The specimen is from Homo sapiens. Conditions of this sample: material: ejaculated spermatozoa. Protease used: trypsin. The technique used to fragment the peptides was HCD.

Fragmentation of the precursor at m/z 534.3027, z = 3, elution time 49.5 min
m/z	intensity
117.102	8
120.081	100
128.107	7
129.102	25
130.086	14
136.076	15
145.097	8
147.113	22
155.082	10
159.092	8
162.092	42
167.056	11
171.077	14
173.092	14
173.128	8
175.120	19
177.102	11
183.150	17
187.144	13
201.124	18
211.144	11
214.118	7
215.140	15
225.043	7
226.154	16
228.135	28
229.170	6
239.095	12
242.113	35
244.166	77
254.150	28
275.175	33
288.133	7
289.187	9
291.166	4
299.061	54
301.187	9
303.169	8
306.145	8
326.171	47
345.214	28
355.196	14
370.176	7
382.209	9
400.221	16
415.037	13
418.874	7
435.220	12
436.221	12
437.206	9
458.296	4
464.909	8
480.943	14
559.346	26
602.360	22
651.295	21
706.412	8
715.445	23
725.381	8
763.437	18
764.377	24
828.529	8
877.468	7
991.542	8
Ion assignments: 147.11 is y1 +K, 244.17 is y2 +P, 345.21 is y3 +T, 458.30 is y4 +I, 559.35 is y5 +T, 706.41 is y6 +F, 763.44 is y7 +G, 991.54 is y9 +DL, 173.09 is b2 +AT, 400.22 is b4 +VQ, 725.38 is b7 +PLD, 129.10 is y1-H2O, 130.09 is y1-NH3, 226.15 is y2-H2O, 155.08 is b2-H2O, 254.15 is b3-H2O, 382.21 is b4-H2O, 145.10 is a2, 288.13 is internal-GFT-H2O, 306.15 is internal-GFT, 326.17 is internal-PLD, 120.08 is imm F
Leading candidate: ATVQPLDLGFTITPK 99%
PTMs: none | Chemical formula: C74H121N17O22 | Calculated mass: 1599.8872 Da | Explained intensity: 44% | Observed mass: 1599.886 Da